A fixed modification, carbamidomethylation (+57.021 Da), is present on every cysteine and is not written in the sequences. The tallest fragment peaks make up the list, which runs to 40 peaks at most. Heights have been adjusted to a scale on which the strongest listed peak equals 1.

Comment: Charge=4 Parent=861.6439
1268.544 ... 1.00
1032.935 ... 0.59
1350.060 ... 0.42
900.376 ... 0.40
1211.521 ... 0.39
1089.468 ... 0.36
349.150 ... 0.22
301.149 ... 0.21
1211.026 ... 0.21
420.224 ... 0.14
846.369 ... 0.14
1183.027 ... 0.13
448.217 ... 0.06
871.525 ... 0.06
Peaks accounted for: 1032.935 (y17^2), 1089.468 (y18^2 +I), 1211.026 (y20^2 +GW), 1268.544 (y21^2 +N[+0.9840]), 1350.060 (y22^2 +Y), 900.376 (y22^3), 301.149 (b3 +VSN), 448.217 (b4 +F), 420.224 (a4), 349.150 (internal-SNF), 1211.521 (y20^2 iso1)
Leading candidate: VSNFLALYN[+0.9840]GWINEASHHSDEQSGWFFMR [low, 40%]; other [low, 60%]
Observed mass: 3442.546 Da

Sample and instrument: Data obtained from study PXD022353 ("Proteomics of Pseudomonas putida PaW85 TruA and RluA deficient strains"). The material is from Pseudomonas putida KT2440. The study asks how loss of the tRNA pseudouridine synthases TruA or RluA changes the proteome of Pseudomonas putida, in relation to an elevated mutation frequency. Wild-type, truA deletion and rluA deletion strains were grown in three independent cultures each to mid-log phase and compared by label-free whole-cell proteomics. Sample details: strain: PaW85 (KT2440 isogenic); material: whole cells; genotype: truA deletion; medium: M9 glucose + casamino acids; time: mid-log phase. enzyme=trypsin. The instrument was LTQ Orbitrap XL.